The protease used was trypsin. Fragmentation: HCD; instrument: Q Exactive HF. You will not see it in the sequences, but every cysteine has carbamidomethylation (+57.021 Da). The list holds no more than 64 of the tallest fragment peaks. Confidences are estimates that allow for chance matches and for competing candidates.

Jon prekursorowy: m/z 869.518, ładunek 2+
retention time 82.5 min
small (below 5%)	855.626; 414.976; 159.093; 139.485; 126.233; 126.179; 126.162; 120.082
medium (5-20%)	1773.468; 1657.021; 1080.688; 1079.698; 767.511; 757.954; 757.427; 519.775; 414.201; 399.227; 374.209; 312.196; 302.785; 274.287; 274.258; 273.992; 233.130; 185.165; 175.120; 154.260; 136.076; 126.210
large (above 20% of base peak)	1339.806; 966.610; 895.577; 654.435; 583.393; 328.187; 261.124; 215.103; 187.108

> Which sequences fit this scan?
- DVLAPYLAQLAPVLVR: 0.99

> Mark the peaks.
y12: 1339.81
y9: 966.61
b2: 215.10
y6: 654.44
b3: 328.19
y5: 583.39
a2: 187.11
y8: 895.58
int PY: 261.12
y7: 767.51
y10: 1079.70
immonium Y: 136.08
int PYL: 374.21
y1: 175.12
int PY-CO: 233.13
b4: 399.23